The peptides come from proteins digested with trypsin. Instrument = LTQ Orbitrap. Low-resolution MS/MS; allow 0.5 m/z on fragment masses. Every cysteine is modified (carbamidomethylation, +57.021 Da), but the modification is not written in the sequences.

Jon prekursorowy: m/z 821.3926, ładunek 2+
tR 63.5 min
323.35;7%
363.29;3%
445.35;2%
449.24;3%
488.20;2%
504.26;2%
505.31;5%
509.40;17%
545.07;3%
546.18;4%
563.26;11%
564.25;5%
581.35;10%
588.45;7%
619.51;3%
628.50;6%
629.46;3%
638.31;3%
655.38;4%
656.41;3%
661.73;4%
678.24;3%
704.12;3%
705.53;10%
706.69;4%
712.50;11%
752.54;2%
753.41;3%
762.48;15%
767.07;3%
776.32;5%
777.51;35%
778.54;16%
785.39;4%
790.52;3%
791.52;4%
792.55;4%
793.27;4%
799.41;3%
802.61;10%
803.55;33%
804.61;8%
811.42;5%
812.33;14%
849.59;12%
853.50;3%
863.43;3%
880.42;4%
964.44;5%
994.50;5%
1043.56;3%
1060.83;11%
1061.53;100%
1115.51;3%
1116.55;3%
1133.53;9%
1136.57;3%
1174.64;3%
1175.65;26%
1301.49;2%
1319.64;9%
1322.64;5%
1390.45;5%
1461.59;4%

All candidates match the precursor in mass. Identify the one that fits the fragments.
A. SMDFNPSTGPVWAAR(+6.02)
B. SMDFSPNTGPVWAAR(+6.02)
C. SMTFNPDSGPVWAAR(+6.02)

C, peptide SMTFNPDSGPVWAAR(+6.02).

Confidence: firm
Fragment ions:
- 1061.53: y10
- 777.51: y14^2
- 1175.65: y11
- 509.40: y4
- 762.48: y7
- 812.33: precursor-H2O^2
- 849.59: y8
- 712.50: y13^2
- 563.26: b5-H2O
- 581.35: b5
- 705.53: y6
- 1133.53: b11
- 1319.64: b12
- 323.35: y3
- 588.45: y11^2
- 1322.64: y12
- 964.44: y9
- 776.32: b7-NH3
- 793.27: b7
- 880.42: b8
- 1461.59: b14
- 706.69: y6+i
- 449.24: b4-H2O
- 678.24: b6
- 1116.55: b11-NH3
- 1115.51: b11-H2O
- 1043.56: y10-H2O
- 863.43: b8-NH3
- 1301.49: b12-H2O